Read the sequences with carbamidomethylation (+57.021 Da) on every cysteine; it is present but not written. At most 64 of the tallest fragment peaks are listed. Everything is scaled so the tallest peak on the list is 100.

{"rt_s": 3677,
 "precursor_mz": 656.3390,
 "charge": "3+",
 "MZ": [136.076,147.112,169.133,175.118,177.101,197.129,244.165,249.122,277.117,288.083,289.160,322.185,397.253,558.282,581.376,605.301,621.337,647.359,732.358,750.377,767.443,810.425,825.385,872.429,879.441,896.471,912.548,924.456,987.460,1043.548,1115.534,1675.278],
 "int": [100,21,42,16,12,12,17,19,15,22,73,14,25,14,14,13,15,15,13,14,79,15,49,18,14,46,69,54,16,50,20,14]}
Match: KYANQYGVFEGELAHIK (99%)
Molecular formula: C91H135N23O26 | Calculated monoisotopic mass: 1965.9949 Da | Protein match: Citrate lyase alpha chain (citF, A0AAX1K3X1) | Position in protein: 13-29 | Order not shown by the fragments: K1-Q5, Y6-G7, G11-E12, L13-A14, H15-I16
Fragment annotation: y1 +K 147.112, y3 +HI 397.253, y5 +LA 581.376, y7 +GE 767.443, y8 +E 896.471, y9 +F 1043.548, b5 605.301, b7 +YG 825.385, b8 +V 924.456, int FE-CO 249.122, int FE 277.117, int LAH 322.185, imm(Y) 136.076

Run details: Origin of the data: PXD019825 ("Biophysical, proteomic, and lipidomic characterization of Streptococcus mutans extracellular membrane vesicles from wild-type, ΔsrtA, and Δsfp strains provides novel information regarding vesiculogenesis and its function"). The sample was prepared from Streptococcus mutans serotype C. Recorded for this sample: material: cytoplasmic membrane; medium: Terleckyj defined medium; genotype: srtA deletion. Enzyme: trypsin. Analysis was carried out on Q Exactive HF.